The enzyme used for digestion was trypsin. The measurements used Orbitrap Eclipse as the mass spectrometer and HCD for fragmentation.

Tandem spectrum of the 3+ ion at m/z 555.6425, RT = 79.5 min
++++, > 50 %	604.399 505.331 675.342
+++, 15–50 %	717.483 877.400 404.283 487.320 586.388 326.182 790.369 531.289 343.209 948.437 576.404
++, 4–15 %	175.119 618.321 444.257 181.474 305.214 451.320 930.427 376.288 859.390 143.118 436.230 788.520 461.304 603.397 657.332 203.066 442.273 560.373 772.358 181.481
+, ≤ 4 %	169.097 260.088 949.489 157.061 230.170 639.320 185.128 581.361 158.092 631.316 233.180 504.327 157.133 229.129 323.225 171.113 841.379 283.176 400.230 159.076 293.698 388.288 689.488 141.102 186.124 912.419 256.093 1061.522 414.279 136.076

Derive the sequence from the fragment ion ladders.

At charge 3+, a precursor m/z of 555.6425 gives a neutral mass of 1663.906 Da.

y ions, from the C-terminus, starting at water plus a proton (19.018):
y1 175.119: +156.101 = R
y3 343.209: +168.090 = tentatively A + P, order unknown
y4 444.257: +101.048 = T
y5 531.289: +87.032 = S
y6 618.321: +87.032 = S
y7 675.342: +57.021 = G
y8 790.369: +115.027 = D
y9 877.400: +87.031 = S
y10 948.437: +71.037 = A
y11 1061.522: +113.085 = L/I
From the last y ion up to MH+: 603.39 = residues left unassigned

With a proton (1.007) as the starting point, the b ladder from the N-terminus reads:
b1 404.283: +403.276 = V with the terminal +304.21
b2 505.331: +101.048 = T
b3 604.399: +99.068 = V
b4 717.483: +113.084 = L/I
b5 788.520: +71.037 = A

Putting the steps together: [+304.2071]-VTVLASDGSST{168.090}R. This is not a full sequence. Leu and Ile weigh the same, so both are written L.

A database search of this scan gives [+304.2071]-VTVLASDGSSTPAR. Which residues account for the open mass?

- PA: calculated 168.090, observed 168.090
Whole peptide: calculated 1663.907 Da, measured 1663.906.

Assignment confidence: 99%
Matched peaks: int PA-CO = 141.102, int LA-CO = 157.133, y1-NH3 = 158.092, int AS = 159.076, int PA = 169.097, y1 = 175.119, int LA = 185.128, int SD = 203.066, y2-NH3 = 229.129, int SDG = 260.088, cleaved tag = 305.214, y3-NH3 = 326.182, y3 = 343.209, a1 = 376.288, b1 = 404.283, y4 = 444.257, b2-H2O = 487.320, b2 = 505.331, y5 = 531.289, a3 = 576.404, b3-H2O = 586.388, b3 = 604.399, y6 = 618.321, y7-H2O = 657.332, y7 = 675.342, a4 = 689.488, b4 = 717.483, y8-H2O = 772.358, b5 = 788.520, y8 = 790.369, y9-H2O = 859.390, y9 = 877.400, y10-H2O = 930.427, y10 = 948.437, y11 = 1061.522